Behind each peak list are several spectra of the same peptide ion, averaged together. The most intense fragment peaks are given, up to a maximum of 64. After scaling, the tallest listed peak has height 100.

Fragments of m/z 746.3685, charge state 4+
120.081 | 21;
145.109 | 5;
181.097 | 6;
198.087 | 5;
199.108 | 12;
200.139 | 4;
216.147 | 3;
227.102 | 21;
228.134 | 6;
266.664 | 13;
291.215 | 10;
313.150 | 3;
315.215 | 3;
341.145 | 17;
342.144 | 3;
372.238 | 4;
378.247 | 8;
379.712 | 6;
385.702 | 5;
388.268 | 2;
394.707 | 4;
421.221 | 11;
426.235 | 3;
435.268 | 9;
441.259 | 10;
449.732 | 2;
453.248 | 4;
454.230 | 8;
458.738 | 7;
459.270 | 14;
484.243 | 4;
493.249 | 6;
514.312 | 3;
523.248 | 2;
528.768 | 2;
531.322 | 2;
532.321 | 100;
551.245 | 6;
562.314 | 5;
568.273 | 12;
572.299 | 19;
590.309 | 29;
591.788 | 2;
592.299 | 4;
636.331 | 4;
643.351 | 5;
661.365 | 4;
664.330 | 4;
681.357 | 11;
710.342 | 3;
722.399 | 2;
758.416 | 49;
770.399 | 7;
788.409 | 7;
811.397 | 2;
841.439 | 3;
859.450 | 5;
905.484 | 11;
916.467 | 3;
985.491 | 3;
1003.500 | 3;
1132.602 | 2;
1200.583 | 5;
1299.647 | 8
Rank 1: (itraq4)-AVGSMPTAGS(ph)AGSVPENLNLFPEPGSK(itraq4)
Certainty: tentative, 60%
Lower-ranked matches: (itraq4)-AVGSMPTAGSAGS(ph)VPENLNLFPEPGSK(itraq4) (tentative, 40%)
The doubt is over which residue is modified.
Source protein: Stromal membrane-associated protein 2 (Smap2, Q7TN29)
Residues: 227-253
Taxon: Mus musculus
Assigned peaks under the best match:
| m/z | ion |
|---|---|
| 532.321 | y4 |
| 758.416 | y6 |
| 590.309 | b5 |
| 120.081 | immonium F |
| 227.102 | int(PE) |
| 572.299 | b5-H2O |
| 341.145 | int(PEN) |
| 459.270 | b4 |
| 266.664 | y4^2 |
| 199.108 | int(PT) |
| 568.273 | int(PENLN) |
| 905.484 | y7 |
| 681.357 | int(PENLNL) |
| 441.259 | b4-H2O |
| 291.215 | y1 |
| 435.268 | y3 |
| 454.230 | int(PENL) |
| 1299.647 | b14-H3PO4 |
| 378.247 | y2 |
| 770.399 | b7-H2O |
| 788.409 | b7 |
| 181.097 | int(PT-H2O) |
| 379.712 | y6^2 |
| 228.134 | int(NL) |
| 643.351 | y5-H2O |
| 145.109 | whole tag |
| 562.314 | a5 |
| 859.450 | b8 |
| 1200.583 | b13-H3PO4 |
| 661.365 | y5 |
| 372.238 | b3 |
| 200.139 | int(NL-CO) |
| 453.248 | y7^2 |
| 985.491 | b10-H3PO4 |
| 916.467 | b9 |
| 315.215 | b2 |
| 216.147 | b1 |
| 514.312 | y4-H2O |
| 342.144 | int(PEN) iso1 |
| 841.439 | b8-H2O |
| 1132.602 | y9 |

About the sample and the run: Species of origin: Mus musculus. Fragmented by HCD.